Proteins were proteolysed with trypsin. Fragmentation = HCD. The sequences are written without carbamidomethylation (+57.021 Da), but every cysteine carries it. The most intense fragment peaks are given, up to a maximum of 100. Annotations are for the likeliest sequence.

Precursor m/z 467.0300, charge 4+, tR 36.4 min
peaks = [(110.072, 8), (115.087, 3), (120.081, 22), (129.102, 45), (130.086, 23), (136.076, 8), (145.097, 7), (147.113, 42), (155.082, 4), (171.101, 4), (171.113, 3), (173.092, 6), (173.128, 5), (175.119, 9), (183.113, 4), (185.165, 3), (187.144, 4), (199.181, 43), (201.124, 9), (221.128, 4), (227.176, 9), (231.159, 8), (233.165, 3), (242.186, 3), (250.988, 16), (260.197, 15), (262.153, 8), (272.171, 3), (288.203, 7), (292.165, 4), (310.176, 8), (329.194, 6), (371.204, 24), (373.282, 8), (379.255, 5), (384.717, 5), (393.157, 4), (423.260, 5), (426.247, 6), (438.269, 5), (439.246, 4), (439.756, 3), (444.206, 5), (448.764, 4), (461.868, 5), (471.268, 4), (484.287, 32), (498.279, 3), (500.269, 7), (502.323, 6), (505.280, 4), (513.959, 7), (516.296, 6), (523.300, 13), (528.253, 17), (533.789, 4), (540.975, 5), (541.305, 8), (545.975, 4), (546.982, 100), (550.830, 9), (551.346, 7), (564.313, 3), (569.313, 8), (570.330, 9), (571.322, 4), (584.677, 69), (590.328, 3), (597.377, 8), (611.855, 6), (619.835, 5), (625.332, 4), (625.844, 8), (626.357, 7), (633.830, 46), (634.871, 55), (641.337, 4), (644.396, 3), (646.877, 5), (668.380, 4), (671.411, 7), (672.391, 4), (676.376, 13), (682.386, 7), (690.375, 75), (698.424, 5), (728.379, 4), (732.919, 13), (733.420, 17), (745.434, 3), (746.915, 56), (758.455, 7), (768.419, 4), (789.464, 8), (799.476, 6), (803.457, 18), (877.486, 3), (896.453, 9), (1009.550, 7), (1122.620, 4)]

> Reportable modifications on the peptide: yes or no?
The answer is no.

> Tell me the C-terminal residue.
K = lysine.

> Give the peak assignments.
147.113 = y1 | 260.197 = y2 | 373.282 = y3 | 187.144 = y3^2+ | 502.323 = y4 | 644.396 = y6 | 550.830 = y10^2+ | 634.871 = y12^2+ | 513.959 = y14^3+ | 546.982 = y15^3+ | 584.677 = y16^3+ | 227.176 = b2 | 597.377 = b5 | 646.877 = b12^2+ | 746.915 = b14^2+ | 498.279 = b14^3+ | 803.457 = b15^2+ | 129.102 = y1-H2O | 130.086 = y1-NH3 | 242.186 = y2-H2O | 626.357 = y12-NH3^2+ | 233.165 = b4-NH3^2+ | 199.181 = a2 | 145.097 = AT-CO internal | 155.082 = AT-H2O internal | 173.092 = AT internal | 329.194 = RAT internal | 371.204 = VRD internal | 484.287 = LVRD internal

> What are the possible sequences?
LLVRDPAQRATAAELLK
Confidence: high, 99%

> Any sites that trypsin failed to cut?
The count is 2, after R4 and R9.

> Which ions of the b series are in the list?
b2, b5, b12, b14 and b15.